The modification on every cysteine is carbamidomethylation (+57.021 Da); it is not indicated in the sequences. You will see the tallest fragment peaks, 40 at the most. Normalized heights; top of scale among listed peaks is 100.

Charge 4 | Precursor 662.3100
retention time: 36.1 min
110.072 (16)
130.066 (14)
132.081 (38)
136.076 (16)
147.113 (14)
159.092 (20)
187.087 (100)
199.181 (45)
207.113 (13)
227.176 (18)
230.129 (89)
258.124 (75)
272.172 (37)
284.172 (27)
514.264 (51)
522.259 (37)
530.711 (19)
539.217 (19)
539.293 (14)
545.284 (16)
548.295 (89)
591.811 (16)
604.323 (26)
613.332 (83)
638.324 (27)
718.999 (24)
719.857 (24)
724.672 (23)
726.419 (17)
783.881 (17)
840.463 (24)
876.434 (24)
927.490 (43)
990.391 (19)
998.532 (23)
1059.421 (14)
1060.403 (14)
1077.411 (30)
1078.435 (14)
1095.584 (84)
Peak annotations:
  147.113 y1+ +K
  284.172 y2+ +H
  207.113 y3++ +E
  514.264 y4+ +T
  613.332 y5+ +V
  726.419 y6+ +I
  840.463 y7+ +N
  927.490 y8+ +S
  998.532 y9+ +A
  1095.584 y10+ +P
  548.295 y10++
  591.811 y11++ +S
  724.672 y20+++
  539.293 y10-H2O++
  110.072 immonium H
  136.076 immonium Y
  159.092 immonium W
Best candidate: (ac)-FVWGTTHYSDNNSPASNIVTEHK
How sure: very strong
Next best: none in contention
Modified residues: acetylation on the N-terminus | Molecular formula: C117H168N32O39 | Calculated mass: 2645.2146 Da | Error: -1.4 ppm | Share of listed intensity explained: 44% | Order not shown by the fragments: F1-W3, G4-N12

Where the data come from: The material is from Homo sapiens. The data were collected using HCD fragmentation.